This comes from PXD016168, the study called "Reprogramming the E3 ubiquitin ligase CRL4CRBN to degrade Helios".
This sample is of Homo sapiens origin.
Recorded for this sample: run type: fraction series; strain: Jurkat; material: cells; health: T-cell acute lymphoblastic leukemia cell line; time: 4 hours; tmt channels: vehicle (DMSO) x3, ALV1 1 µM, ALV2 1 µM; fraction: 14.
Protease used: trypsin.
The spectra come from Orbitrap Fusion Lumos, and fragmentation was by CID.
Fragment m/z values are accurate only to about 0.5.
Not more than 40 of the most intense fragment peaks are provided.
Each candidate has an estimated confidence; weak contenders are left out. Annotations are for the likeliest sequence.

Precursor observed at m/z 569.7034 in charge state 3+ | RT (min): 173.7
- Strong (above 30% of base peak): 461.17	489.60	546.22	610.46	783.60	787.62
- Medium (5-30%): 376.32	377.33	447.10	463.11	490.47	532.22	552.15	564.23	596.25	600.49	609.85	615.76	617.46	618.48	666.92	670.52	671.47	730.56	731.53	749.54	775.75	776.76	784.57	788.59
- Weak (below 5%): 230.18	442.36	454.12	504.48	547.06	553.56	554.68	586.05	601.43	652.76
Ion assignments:
* 376.32 = y(1)
* 377.33 = y(1)+i
* 442.36 = b(2)
* 461.17 = b(6)(2+)
* 463.11 = y(6)(2+)
* 489.60 = b(7)(2+)
* 546.22 = b(8)(2+)
* 600.49 = y(3)-NH3
* 609.85 = b(9)(2+)
* 617.46 = y(3)
* 670.52 = b(4)
* 730.56 = y(4)
* 783.60 = b(5)
* 787.62 = y(5)
Proposed peptide: (+229.16)-VIEVLHGLQLK(+229.16)
Assignment confidence: near certain, 99%
Modifications: a TMT 6/10/11-plex tag on the N-terminus and a TMT 6/10/11-plex tag on K11 | Calculated mass: 1706.0860 Da | Error: +1.4 ppm | Cleavages seen: 8 of 10 | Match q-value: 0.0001 | Protein: PHD finger protein 20 (PHF20, Q9BVI0) | Order not shown by the fragments: V1-I2, E3-V4